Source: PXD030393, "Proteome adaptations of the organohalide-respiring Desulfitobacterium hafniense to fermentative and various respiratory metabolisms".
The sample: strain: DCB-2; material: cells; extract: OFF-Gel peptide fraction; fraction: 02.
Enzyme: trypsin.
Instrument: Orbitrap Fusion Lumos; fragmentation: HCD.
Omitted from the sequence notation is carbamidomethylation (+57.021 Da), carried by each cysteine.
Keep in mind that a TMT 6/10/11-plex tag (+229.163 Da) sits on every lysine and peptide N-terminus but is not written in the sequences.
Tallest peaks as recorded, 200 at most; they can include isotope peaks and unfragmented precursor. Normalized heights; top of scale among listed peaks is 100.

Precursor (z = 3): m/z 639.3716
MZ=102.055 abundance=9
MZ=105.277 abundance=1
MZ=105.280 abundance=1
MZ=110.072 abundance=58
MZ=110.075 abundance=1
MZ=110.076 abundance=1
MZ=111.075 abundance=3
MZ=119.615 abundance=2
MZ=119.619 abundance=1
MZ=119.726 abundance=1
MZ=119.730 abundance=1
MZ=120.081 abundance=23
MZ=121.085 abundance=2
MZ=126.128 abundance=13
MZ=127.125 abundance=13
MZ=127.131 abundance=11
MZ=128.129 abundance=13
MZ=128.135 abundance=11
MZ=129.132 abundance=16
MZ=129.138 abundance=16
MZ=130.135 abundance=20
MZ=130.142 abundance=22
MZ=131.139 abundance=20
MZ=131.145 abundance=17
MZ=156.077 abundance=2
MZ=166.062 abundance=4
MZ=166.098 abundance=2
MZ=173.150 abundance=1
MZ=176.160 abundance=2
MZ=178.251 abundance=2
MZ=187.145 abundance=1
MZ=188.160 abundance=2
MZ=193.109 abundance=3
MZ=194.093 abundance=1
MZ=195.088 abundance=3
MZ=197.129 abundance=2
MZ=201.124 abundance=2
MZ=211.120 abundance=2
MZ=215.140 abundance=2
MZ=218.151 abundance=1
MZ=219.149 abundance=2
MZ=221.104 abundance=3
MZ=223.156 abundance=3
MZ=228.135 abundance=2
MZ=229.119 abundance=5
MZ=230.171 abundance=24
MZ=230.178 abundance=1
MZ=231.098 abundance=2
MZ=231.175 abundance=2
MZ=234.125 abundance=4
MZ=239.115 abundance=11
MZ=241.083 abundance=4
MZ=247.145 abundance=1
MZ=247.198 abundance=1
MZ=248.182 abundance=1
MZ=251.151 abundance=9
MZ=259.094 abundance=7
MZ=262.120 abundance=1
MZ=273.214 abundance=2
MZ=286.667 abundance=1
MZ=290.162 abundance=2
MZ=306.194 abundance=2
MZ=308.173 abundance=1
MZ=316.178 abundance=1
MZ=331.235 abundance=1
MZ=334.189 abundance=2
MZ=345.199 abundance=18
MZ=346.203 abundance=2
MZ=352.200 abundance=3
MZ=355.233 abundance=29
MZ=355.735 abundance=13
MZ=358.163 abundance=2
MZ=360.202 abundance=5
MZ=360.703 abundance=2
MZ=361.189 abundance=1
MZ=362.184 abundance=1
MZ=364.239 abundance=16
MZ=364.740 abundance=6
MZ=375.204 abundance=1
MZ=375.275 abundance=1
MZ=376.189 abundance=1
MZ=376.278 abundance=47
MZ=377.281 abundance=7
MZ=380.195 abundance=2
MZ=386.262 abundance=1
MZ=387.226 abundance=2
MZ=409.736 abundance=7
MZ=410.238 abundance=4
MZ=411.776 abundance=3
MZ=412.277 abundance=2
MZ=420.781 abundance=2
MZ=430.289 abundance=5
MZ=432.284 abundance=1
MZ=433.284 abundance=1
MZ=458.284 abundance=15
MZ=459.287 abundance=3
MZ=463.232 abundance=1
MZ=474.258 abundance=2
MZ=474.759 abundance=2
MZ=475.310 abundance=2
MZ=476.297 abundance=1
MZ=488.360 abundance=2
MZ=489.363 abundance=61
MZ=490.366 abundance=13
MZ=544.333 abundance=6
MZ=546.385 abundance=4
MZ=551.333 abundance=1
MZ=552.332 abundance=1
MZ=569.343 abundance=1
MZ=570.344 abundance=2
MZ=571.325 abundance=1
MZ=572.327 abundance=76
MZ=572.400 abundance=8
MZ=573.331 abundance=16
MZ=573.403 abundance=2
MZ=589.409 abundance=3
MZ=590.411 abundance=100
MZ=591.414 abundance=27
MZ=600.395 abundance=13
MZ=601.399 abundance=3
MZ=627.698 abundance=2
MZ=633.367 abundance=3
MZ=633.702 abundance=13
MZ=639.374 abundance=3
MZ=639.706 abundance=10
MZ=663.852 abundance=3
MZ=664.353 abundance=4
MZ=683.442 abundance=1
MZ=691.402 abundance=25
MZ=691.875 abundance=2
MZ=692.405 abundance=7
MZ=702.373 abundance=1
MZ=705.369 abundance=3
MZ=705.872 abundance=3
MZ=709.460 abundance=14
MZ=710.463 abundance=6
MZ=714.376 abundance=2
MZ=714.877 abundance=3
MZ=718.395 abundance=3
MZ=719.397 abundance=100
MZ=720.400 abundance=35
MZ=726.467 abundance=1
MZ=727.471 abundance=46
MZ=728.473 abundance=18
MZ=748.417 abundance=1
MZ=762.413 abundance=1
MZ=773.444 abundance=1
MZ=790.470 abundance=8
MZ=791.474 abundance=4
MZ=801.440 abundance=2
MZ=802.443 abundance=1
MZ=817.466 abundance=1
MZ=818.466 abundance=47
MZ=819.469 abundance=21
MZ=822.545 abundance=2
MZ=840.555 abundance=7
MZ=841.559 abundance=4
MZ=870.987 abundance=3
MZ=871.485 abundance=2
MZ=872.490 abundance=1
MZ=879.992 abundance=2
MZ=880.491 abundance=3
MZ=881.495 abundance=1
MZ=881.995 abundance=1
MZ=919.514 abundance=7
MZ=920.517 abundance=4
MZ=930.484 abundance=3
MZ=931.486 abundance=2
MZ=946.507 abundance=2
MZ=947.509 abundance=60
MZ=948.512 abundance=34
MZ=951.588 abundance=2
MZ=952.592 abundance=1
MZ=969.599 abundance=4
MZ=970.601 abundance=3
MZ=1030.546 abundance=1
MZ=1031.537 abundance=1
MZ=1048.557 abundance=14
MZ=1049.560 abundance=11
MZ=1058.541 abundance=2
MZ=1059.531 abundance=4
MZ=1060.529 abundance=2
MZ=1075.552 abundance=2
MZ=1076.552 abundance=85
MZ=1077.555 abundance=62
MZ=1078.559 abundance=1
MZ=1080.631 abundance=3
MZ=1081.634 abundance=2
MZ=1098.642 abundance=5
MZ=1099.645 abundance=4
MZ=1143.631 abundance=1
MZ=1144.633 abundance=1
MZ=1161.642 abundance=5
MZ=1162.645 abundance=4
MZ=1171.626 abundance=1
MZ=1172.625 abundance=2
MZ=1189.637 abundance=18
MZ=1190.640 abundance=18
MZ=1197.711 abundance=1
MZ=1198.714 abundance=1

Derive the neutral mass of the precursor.
It comes to 1915.093 Da, via (m/z − 1.00728) × 3.

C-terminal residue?
It is lysine (K).

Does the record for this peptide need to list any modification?
No, nothing to report.

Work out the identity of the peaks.
102.055,imm(E)
110.072,imm(H)
111.075,imm(H) isotope
120.081,imm(F)
121.085,imm(F) isotope
126.128,reporter
127.125,reporter
127.131,reporter
128.129,reporter
128.135,reporter
129.132,reporter
129.138,reporter
130.135,reporter
130.142,reporter
131.139,reporter
131.145,reporter
187.145,int(TL-CO)
197.129,int(TL-H2O)
201.124,int(VE-CO)
211.120,int(HT-CO)
215.140,int(TL)
219.149,int(FV-CO)
221.104,int(HT-H2O)
223.156,int(IH-CO)
228.135,int(LN)
229.119,int(VE)
230.171,whole tag
231.098,int(EE-CO)
231.175,whole tag isotope
234.125,int(NF-CO)
239.115,int(HT)
241.083,int(EE-H2O)
247.145,int(FV)
251.151,int(IH)
259.094,int(EE)
262.120,int(NF)
334.189,int(IHT-H2O)
345.199,b1
346.203,b1 isotope
352.200,int(IHT)
355.233,y4-H2O++
355.735,y4-H2O++ isotope
358.163,int(VEE)
361.189,int(NFV)
362.184,int(EIH-H2O)
364.239,y4++
364.740,y4++ isotope
375.204,int(LNF)
376.189,int(FVE)
376.278,y1
377.281,y1 isotope
380.195,int(EIH)
411.776,y5-H2O++
412.277,y5-H2O++ isotope
420.781,y5++
430.289,a2
458.284,b2
459.287,b2 isotope
476.297,y6-H2O++
489.363,y2
490.366,y2 isotope
544.333,a3
572.327,b3
572.400,y3-H2O
573.331,b3 isotope
573.403,y3-H2O isotope
590.411,y3
591.414,y3 isotope
633.367,p-H2O+++
633.702,p-NH3+++
639.374,p+++
663.852,b9++
664.353,b9++ isotope
691.402,a4
692.405,a4 isotope
702.373,b4-NH3
705.369,b10-H2O++
705.872,b10-H2O++ isotope
709.460,y4-H2O
710.463,y4-H2O isotope
714.376,b10++
714.877,b10++ isotope
719.397,b4
720.400,b4 isotope
727.471,y4
728.473,y4 isotope
790.470,a5
791.474,a5 isotope
801.440,b5-NH3
802.443,b5-NH3 isotope
818.466,b5
819.469,b5 isotope
822.545,y5-H2O
840.555,y5
841.559,y5 isotope
919.514,a6
920.517,a6 isotope
930.484,b6-NH3
931.486,b6-NH3 isotope
947.509,b6
948.512,b6 isotope
951.588,y6-H2O
952.592,y6-H2O isotope
969.599,y6
970.601,y6 isotope
1048.557,a7
1049.560,a7 isotope
1058.541,b7-H2O
1059.531,b7-NH3
1060.529,b7-NH3 isotope
1076.552,b7
1077.555,b7 isotope
1078.559,b7 2nd isotope
1080.631,y7-H2O
1081.634,y7-H2O isotope
1098.642,y7
1099.645,y7 isotope
1161.642,a8
1162.645,a8 isotope
1171.626,b8-H2O
1189.637,b8
1190.640,b8 isotope
1197.711,y8
1198.714,y8 isotope

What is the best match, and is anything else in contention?
DLNFVEEIHTLK [firm, 99%]